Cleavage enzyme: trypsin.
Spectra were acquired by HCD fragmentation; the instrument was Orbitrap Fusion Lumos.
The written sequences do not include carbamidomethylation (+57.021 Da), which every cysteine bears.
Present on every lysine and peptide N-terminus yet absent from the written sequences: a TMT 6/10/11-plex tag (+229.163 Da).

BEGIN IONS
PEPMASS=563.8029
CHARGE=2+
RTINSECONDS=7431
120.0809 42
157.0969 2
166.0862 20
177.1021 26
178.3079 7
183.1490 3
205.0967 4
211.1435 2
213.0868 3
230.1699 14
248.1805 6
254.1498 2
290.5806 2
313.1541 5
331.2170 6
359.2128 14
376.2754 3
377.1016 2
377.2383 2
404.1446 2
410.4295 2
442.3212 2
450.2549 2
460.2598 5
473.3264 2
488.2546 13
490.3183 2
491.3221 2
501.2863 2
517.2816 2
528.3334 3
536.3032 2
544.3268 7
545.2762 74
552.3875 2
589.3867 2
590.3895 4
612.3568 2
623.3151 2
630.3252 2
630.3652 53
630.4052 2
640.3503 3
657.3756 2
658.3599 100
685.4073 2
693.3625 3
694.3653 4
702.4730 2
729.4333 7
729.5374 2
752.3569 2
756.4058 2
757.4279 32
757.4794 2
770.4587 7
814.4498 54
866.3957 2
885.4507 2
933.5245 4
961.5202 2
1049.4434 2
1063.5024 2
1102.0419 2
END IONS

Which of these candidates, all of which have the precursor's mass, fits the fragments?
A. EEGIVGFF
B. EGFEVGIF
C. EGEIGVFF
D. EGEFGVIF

Select A (EEGIVGFF). Matching the b and y ions to the spectrum gives 9 for A, 3 for B, 7 for C and 4 for D.

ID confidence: 99%
Annotation: 120.0809 (F immonium), 157.0969 (internal VG), 166.0862 (y1), 177.1021 (internal GF-CO), 205.0967 (internal GF), 230.1699 (tag ion), 313.1541 (y2), 331.2170 (a1), 359.2128 (b1), 460.2598 (a2), 488.2546 (b2), 517.2816 (a3), 545.2762 (b3), 630.3652 (a4), 640.3503 (b4-H2O), 658.3599 (b4), 729.4333 (a5), 757.4279 (b5), 814.4498 (b6), 933.5245 (a7), 961.5202 (b7)